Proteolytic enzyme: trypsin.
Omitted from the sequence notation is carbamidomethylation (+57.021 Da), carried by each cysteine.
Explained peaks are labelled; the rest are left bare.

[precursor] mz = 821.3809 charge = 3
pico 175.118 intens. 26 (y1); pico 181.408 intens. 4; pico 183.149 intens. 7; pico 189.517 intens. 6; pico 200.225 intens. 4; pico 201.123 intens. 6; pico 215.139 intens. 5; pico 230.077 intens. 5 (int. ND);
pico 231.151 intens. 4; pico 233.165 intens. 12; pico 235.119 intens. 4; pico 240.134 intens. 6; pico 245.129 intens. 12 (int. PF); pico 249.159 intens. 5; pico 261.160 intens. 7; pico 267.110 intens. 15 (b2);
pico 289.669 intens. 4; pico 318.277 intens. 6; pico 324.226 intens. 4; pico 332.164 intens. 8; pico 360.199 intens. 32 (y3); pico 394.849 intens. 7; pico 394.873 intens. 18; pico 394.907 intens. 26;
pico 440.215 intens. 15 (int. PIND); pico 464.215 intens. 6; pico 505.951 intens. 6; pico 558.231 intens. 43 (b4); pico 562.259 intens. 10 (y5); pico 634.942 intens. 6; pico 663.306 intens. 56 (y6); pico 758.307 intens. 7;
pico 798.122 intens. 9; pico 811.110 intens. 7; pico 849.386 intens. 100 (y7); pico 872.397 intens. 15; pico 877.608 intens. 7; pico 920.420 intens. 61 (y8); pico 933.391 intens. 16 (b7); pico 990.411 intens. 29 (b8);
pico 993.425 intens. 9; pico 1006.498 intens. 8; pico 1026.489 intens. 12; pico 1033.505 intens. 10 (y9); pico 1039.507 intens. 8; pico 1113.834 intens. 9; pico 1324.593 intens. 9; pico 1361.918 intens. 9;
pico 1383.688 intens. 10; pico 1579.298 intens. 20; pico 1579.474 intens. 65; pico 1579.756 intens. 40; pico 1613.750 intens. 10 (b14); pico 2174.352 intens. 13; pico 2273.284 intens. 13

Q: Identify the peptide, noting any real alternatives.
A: HEYQPFMGPINDLAWTSDNAR (confidence 0.99)

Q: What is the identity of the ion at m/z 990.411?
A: The ion b8 gives the peak at m/z 990.411; it corresponds to the first 8 residues (HEYQPFMG), charge 1+.

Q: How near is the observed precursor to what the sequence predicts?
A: theoretical_mz=821.3780; error=+3.6 ppm.

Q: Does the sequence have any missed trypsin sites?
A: There are none.